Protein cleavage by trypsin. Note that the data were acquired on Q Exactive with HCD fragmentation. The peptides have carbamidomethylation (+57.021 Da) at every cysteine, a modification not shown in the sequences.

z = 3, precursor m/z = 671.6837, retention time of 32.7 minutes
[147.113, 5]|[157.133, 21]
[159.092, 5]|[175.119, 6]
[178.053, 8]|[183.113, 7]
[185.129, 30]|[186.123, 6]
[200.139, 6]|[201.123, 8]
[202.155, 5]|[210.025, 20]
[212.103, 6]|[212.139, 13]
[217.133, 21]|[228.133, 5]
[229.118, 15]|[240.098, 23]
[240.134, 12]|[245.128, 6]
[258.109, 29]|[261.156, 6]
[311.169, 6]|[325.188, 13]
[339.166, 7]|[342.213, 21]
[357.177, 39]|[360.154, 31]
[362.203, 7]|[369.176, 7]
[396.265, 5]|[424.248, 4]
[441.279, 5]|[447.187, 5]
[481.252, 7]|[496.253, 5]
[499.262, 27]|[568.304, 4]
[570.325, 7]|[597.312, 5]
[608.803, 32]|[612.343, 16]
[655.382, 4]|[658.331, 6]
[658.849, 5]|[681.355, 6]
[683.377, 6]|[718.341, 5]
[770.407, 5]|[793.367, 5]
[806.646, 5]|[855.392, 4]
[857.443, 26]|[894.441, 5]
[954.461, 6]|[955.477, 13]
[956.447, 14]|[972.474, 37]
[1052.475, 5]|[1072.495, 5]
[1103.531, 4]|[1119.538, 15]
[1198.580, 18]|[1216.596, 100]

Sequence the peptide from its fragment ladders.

Since the precursor at m/z 671.6837 has charge 3+, its neutral mass is 2012.029 Da.

y series from the C-terminal end, starting value H2O + H+ (19.018):
y1 147.113: +128.095 = K
y2 261.156: +114.043 = N
y3 362.203: +101.047 = T
y4 499.262: +137.059 = H
y5 612.343: +113.081 = L/I
y6 683.377: +71.034 = A
y7 770.407: +87.030 = S
y8 857.443: +87.036 = S
y9 972.474: +115.031 = D
y10 1119.538: +147.064 = F
y11 1216.596: +97.058 = P
From the last y ion to the intact peptide (MH+): 796.44 = an unresolved gap

For the b series, read from the N-terminus and start from a proton (1.007):
b2 185.129: +184.122 = perhaps A + L/I (order unknown)
b3 342.213: +157.084 = R(+0.98)
b4 441.279: +99.066 = V
b5 570.325: +129.046 = E

Given the precursor mass, the b ion at 570.325 and the y ion at 1216.596 break bonds that are 227.12 apart: perhaps A + R, or L/I + N, or Q + V (order unknown)

Reading, N- to C-terminus: [184.122]R(cit)VE[227.12]PFDSSALHTNK (unresolved stretches are given as masses). Read L as L or I.

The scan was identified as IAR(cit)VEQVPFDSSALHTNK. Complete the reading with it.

IA accounts for the 184.122 gap (calc. 184.121).
QV accounts for the 227.12 gap (calc. 227.127).
The peptide's calculated mass is 2012.033 Da.

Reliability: high, 90%
Peak identities:
m/z 147.113: y1
m/z 157.133: a2
m/z 185.129: b2
m/z 200.139: int(QV-28)
m/z 201.123: int(VE-28)
m/z 212.139: b4-18(2+)
m/z 217.133: int(PF-28)
m/z 228.133: int(QV)
m/z 229.118: int(VE)
m/z 240.098: int(EQ-18)
m/z 245.128: int(PF)
m/z 258.109: int(EQ)
m/z 261.156: y2
m/z 325.188: b3-17
m/z 339.166: int(VEQ-18)
m/z 342.213: b3
m/z 357.177: int(VEQ)
m/z 360.154: int(PFD)
m/z 362.203: y3
m/z 424.248: b4-17
m/z 441.279: b4
m/z 447.187: int(PFDS)
m/z 481.252: y4-18
m/z 499.262: y4
m/z 570.325: b5
m/z 608.803: y11(2+)
m/z 612.343: y5
m/z 658.331: y12(2+)
m/z 681.355: b6-17
m/z 683.377: y6
m/z 770.407: y7
m/z 857.443: y8
m/z 954.461: y9-18
m/z 972.474: y9
m/z 1119.538: y10
m/z 1198.580: y11-18
m/z 1216.596: y11